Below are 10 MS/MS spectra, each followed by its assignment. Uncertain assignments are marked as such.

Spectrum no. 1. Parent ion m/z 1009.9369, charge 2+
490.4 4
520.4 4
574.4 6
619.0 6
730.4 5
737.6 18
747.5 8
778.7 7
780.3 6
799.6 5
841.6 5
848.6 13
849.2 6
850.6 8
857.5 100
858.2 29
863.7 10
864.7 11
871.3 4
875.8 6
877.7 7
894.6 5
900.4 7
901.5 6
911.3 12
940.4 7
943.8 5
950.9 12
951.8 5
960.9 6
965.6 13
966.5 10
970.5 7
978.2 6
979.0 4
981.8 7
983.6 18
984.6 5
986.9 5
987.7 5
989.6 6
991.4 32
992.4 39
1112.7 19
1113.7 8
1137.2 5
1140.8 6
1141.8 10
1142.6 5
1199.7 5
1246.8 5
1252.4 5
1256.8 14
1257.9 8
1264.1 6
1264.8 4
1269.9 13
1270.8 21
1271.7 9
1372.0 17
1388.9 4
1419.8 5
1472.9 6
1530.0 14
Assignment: W(+31.99)SPSGTDGSFDIYASDGPK
Match confidence: 85%
Modifications: dioxidation on W1
Calculated mass: 2017.8541 Da
Share of listed intensity explained: 39%
Backbone bonds with an ion: 11 of 18
Peaks accounted for: 490.4 b4, 574.4 y6, 737.6 y7, 848.6 y17-H2O^2, 850.6 y8, 857.5 y17^2, 965.6 y9, 966.5 y9 isotope, 1112.7 y10, 1113.7 y10 isotope, 1199.7 y11, 1256.8 y12, 1257.9 y12 isotope, 1264.8 b12-H2O, 1372.0 y13, 1472.9 y14, 1530.0 y15

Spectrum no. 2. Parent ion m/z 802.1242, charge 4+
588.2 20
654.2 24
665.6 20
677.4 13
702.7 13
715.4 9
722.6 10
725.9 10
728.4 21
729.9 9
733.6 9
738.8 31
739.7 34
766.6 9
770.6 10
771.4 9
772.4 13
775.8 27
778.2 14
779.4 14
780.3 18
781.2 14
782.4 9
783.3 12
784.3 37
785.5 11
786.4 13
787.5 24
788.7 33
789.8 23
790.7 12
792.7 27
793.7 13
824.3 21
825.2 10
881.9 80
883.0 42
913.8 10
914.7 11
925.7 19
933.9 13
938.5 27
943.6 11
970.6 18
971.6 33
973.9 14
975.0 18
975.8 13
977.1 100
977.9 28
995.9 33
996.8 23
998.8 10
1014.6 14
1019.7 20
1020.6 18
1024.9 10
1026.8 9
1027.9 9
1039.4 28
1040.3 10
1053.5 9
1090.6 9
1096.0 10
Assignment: FEEEEHVNLSDIDAVFN(+0.98)ASSEDHLVTEK selected as M+1
Match confidence: 55%
Alternative assignments: FEEEEHVNLSDIDAVFNASSEDHLVTEK selected as M+2 (confidence 35%)
Deamidation and a 13C precursor both add about 1 Da.
Peaks accounted for (best match): 739.7 y13^2, 788.7 y14^2, 881.9 y16^2, 977.1 y26^3 or b26^3, 995.9 y18^2 or b17^2, 1039.4 y19^2 or y9-H2O, 1096.0 y20^2

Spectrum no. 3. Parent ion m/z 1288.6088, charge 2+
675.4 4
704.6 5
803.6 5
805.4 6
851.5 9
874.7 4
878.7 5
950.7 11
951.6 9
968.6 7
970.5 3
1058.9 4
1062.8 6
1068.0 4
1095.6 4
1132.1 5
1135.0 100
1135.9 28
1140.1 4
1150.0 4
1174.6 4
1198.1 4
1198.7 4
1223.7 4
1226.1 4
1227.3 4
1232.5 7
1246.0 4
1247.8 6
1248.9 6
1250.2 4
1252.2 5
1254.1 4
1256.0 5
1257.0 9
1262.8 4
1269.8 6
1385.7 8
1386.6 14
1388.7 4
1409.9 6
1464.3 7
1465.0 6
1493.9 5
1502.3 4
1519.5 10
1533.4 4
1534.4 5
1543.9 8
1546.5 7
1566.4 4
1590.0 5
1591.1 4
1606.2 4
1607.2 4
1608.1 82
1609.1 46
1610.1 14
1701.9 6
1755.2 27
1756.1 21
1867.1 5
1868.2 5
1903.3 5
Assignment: YYFVTFFPTGGTEQEVTSM(+15.99)INK selected as M+1
Match confidence: 55%
Peaks accounted for: 803.6 b6-H2O, 950.7 b7-H2O, 968.6 b7, 1223.7 b10, 1262.8 b11-H2O, 1409.9 y13, 1590.0 y15-H2O, 1591.1 y15-H2O isotope, 1608.1 y15, 1609.1 y15 isotope, 1755.2 y16, 1756.1 y16 isotope, 1867.1 b16, 1868.2 b16 isotope

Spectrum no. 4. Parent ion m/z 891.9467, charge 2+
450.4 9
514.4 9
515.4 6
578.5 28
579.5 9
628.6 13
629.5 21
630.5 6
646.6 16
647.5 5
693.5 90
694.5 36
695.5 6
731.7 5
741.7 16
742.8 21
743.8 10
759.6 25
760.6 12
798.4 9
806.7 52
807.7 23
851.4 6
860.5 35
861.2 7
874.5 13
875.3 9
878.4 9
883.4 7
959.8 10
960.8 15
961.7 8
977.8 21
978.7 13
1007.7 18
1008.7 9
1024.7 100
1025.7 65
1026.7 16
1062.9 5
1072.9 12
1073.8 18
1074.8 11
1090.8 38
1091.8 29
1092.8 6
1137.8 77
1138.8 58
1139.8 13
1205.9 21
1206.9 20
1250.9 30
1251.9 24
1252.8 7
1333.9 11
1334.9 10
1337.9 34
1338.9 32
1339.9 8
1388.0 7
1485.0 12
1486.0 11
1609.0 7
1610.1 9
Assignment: LGQFSLLW(+31.99)IDQM(+15.99)QR
Match confidence: 90%
Modifications: dioxidation on W8 and oxidation on M12
Calculated mass: 1781.8771 Da
Share of listed intensity explained: 84%
Backbone bonds with an ion: 10 of 13
Peaks accounted for: 450.4 y3, 578.5 y4, 579.5 y4 isotope, 628.6 b6-H2O, 629.5 b6-NH3, 630.5 b6-NH3 isotope, 646.6 b6, 647.5 b6 isotope, 693.5 y5, 694.5 y5 isotope, 731.7 a7, 741.7 b7-H2O, 759.6 b7, 760.6 b7 isotope, 806.7 y6, 807.7 y6 isotope, 883.4 parent-H2O^2, 959.8 b8-H2O, 960.8 b8-NH3, 961.7 b8-NH3 isotope, 977.8 b8, 978.7 b8 isotope, 1007.7 y7-NH3, 1008.7 y7-NH3 isotope, 1024.7 y7, 1025.7 y7 isotope, 1062.9 a9, 1072.9 b9-H2O, 1073.8 b9-NH3, 1074.8 b9-NH3 isotope, 1090.8 b9, 1091.8 b9 isotope, 1137.8 y8, 1138.8 y8 isotope, 1205.9 b10, 1206.9 b10 isotope, 1250.9 y9, 1251.9 y9 isotope, 1333.9 b11, 1334.9 b11 isotope, 1337.9 y10, 1338.9 y10 isotope, 1485.0 y11, 1486.0 y11 isotope, 1609.0 b13

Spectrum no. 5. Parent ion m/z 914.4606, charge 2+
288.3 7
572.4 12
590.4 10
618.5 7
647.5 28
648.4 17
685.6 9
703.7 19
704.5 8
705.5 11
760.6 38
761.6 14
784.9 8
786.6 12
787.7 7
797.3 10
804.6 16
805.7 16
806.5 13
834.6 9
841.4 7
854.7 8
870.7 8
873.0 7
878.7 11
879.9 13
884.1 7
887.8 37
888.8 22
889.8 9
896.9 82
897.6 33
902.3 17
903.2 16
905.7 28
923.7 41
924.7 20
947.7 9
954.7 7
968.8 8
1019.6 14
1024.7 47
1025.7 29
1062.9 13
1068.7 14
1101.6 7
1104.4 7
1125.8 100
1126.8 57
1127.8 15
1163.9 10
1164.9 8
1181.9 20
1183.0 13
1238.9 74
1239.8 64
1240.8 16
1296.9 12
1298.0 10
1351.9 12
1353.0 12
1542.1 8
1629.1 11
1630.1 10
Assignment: AQSW(+3.99)LLTTYLDEDLR
Match confidence: 85%
Modifications: oxidation to kynurenine on W4
Calculated mass: 1826.9050 Da
Share of listed intensity explained: 59%
Backbone bonds with an ion: 11 of 14
Peaks accounted for: 288.3 y2, 572.4 b5-H2O, 590.4 b5, 647.5 y5, 685.6 b6-H2O, 703.7 b6, 704.5 b6 isotope, 760.6 y6, 761.6 y6 isotope, 786.6 b7-H2O, 804.6 b7, 923.7 y7, 924.7 y7 isotope, 1024.7 y8, 1025.7 y8 isotope, 1068.7 b9, 1125.8 y9, 1126.8 y9 isotope, 1163.9 b10-H2O, 1181.9 b10, 1183.0 b10 isotope, 1238.9 y10, 1239.8 y10 isotope, 1296.9 b11, 1298.0 b11 isotope, 1351.9 y11, 1353.0 y11 isotope, 1542.1 y12, 1629.1 y13, 1630.1 y13 isotope

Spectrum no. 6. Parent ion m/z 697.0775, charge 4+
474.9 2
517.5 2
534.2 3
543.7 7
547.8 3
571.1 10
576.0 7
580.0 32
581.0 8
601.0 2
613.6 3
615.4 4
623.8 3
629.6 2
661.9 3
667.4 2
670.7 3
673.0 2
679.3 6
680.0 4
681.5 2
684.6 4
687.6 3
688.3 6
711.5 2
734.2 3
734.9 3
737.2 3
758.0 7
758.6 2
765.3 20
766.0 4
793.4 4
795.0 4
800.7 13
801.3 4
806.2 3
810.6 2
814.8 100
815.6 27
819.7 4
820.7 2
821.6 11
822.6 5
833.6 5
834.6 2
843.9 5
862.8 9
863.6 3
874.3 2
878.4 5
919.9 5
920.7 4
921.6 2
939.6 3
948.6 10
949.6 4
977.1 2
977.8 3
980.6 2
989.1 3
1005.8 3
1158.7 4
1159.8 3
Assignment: HNDETNVVAIHPSNVPLDGM(+15.99)TW(+31.99)YK
Match confidence: 35%
Peaks accounted for: 580.0 y9^2, 765.3 b14^2, 814.8 b15^2, 862.8 b16^2, 948.6 y7, 949.6 y7 isotope, 980.6 b9

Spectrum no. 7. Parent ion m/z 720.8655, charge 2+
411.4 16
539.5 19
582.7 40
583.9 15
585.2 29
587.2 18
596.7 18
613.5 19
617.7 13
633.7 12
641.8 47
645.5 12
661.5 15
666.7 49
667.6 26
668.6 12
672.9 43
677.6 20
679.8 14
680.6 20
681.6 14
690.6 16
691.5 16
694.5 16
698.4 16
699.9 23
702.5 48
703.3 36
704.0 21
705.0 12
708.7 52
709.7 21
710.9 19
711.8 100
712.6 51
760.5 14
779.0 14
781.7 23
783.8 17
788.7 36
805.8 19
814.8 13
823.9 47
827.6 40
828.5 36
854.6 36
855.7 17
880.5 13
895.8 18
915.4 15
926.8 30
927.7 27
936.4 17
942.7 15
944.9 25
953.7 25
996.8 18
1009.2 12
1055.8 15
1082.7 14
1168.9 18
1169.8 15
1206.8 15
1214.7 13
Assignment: SALNQVM(+15.99)FDALSK selected as M+1
Match confidence: 95%
Modifications: oxidation on M7
Calculated mass: 1438.7126 Da
Share of listed intensity explained: 23%
Backbone bonds with an ion: 6 of 12
Peaks accounted for: 585.2 y10^2, 613.5 b6, 641.8 y11^2, 680.6 y6, 711.8 parent-H2O^2, 760.5 b7, 827.6 y7, 926.8 y8, 1168.9 y10, 1169.8 y10 isotope, 1206.8 b11

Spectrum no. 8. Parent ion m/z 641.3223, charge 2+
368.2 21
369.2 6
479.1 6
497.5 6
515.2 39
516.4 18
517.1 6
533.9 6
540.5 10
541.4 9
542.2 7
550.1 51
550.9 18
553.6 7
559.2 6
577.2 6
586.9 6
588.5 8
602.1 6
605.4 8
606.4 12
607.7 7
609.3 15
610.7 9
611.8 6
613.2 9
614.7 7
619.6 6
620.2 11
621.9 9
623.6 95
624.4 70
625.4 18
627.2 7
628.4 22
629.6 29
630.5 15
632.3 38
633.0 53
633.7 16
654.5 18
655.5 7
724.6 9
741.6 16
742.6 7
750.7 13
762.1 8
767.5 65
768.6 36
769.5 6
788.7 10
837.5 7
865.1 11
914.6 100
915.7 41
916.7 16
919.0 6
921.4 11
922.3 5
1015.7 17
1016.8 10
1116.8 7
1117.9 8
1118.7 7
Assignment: APEDQLLFTTF
Match confidence: 99%
Modifications: none
Calculated mass: 1280.6289 Da
Share of listed intensity explained: 41%
Backbone bonds with an ion: 6 of 10
Termini: one end was not made by the enzyme
Peaks accounted for: 368.2 y3, 369.2 y3 isotope, 497.5 y4-H2O, 515.2 y4, 516.4 y4 isotope, 628.4 y5, 632.3 parent-H2O^2, 654.5 b6, 655.5 b6 isotope, 741.6 y6, 742.6 y6 isotope, 767.5 b7, 768.6 b7 isotope, 914.6 b8, 915.7 b8 isotope, 1015.7 b9, 1016.8 b9 isotope, 1116.8 b10

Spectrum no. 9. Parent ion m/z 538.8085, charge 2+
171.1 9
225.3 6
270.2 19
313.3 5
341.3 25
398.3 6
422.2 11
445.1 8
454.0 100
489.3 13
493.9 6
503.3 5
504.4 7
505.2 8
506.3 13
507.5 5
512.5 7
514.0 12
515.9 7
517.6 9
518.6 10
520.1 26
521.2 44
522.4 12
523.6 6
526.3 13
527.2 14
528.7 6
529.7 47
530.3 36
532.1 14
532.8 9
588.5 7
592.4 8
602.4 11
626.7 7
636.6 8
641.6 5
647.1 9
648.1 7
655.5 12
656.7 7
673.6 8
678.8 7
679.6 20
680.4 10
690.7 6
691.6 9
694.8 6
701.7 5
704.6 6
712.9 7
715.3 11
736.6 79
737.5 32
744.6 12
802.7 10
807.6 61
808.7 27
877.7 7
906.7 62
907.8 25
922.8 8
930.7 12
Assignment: AVVAGSAVFGAK
Match confidence: 99%
Modifications: none
Calculated mass: 1075.6026 Da
Share of listed intensity explained: 62%
Backbone bonds with an ion: 9 of 11
Protein's organism: Selaginella moellendorffii
Termini: one end was not made by the enzyme
Peaks accounted for: 171.1 b2, 270.2 b3, 313.3 a4, 341.3 b4, 398.3 b5, 422.2 y4, 454.0 y10^2, 504.4 y5-NH3, 521.2 y5, 522.4 y5 isotope, 529.7 parent-H2O^2, 592.4 y6, 655.5 b8, 679.6 y7, 680.4 y7 isotope, 736.6 y8, 737.5 y8 isotope, 802.7 b9, 807.6 y9, 808.7 y9 isotope, 906.7 y10, 907.8 y10 isotope, 930.7 b11

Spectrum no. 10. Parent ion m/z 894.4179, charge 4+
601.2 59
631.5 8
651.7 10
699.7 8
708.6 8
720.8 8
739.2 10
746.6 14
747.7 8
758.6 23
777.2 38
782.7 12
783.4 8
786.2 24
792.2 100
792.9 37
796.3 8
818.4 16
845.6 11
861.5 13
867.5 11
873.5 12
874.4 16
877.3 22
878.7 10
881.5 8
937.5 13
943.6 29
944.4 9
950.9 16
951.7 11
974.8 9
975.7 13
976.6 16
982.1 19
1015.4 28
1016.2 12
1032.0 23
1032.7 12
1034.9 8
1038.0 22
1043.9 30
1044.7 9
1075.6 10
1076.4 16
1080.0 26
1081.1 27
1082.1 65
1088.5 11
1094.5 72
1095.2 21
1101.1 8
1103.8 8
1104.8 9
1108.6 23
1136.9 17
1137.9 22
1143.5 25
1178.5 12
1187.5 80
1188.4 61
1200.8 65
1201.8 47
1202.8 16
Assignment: M(+15.99)KPGFN(+0.98)PASGGRPEFYFEEGGTPEEVDWIGQK selected as M+1
Match confidence: 80%
Alternative assignments: M(+15.99)KPGFNPASGGRPEFYFEEGGTPEEVDWIGQK selected as M+2 (confidence 10%)
Deamidation and a 13C precursor both add about 1 Da.
Peaks accounted for (best match): 631.5 y5, 792.2 b22^3, 845.6 y7, 950.9 b17^2, 1015.4 b18^2, 1043.9 b28^3, 1080.0 b19^2, 1108.6 b20^2, 1187.5 b22^2, 1200.8 y10, 1201.8 y10 isotope

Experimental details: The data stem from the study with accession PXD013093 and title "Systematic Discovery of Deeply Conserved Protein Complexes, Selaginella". Sampled organism(s): Selaginella moellendorffii. Peptides were produced with trypsin as the protease. Acquired on Orbitrap Fusion Lumos. Low-resolution MS/MS; allow 0.5 m/z on fragment masses.